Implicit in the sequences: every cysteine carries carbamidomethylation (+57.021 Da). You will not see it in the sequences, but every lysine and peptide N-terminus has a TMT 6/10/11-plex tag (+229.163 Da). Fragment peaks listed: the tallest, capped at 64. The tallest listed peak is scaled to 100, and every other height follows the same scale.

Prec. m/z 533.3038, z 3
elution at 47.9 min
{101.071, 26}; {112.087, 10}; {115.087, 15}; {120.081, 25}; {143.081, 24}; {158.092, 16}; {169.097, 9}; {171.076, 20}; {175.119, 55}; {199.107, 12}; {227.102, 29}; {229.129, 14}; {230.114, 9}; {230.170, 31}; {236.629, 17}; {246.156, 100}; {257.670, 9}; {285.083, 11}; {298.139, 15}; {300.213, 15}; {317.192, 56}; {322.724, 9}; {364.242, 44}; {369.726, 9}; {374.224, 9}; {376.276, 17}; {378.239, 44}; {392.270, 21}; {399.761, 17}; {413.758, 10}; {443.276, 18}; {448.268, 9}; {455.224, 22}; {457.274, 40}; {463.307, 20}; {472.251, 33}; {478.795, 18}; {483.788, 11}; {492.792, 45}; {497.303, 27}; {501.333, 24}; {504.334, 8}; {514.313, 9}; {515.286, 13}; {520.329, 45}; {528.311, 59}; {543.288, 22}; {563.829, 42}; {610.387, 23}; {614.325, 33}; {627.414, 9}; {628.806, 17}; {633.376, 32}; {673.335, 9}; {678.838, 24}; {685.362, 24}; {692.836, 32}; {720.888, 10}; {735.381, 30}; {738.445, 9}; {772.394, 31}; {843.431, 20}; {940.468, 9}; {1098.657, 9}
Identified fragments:
* 101.07 = imm Q
* 112.09 = imm R-NH3
* 115.09 = int. AA-CO
* 143.08 = int. AA
* 158.09 = y1-NH3+
* 169.10 = int. AP
* 175.12 = y1+
* 199.11 = int. PE-CO
* 227.10 = int. PE
* 229.13 = y2-NH3+
* 230.11 = int. ASA
* 230.17 = intact tag
* 236.63 = y4++
* 246.16 = y2+
* 257.67 = b3++
* 298.14 = int. APE
* 369.73 = b5-NH3++
* 378.24 = b5++
* 413.76 = b6++
* 448.27 = b7-H2O++
* 455.22 = y4-NH3+
* 457.27 = b7++
* 472.25 = y4+
* 483.79 = b8-H2O++
* 492.79 = b8++
* 497.30 = b3-NH3+
* 528.31 = b9++
* 543.29 = y5+
* 563.83 = b10++
* 610.39 = b4-NH3+
* 614.33 = y6+
* 627.41 = b4+
* 685.36 = y7+
* 738.45 = b5-NH3+
* 772.39 = y8+
* 843.43 = y9+
Proposed peptide: RAGLQASAAAPEAR (0.99)
Molecular formula: C64[13C]4H117N22[15N]O21
Error: -0.2 ppm
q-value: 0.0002
Protein match: AMP deaminase 2 (Ampd2, Q9DBT5)
Residues: 19-32
Protein's organism: Mus musculus
Measured neutral mass: 1596.890 Da
Stretches of unproven order: R1-G3, P11-E12

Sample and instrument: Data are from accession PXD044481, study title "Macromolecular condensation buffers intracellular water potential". In terms of species, the sample is from Mus musculus. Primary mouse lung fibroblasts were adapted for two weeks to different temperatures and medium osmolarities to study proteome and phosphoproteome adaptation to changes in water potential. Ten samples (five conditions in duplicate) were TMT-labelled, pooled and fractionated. Protein digestion was performed with trypsin. Acquisition details: instrument Q Exactive, fragmentation HCD.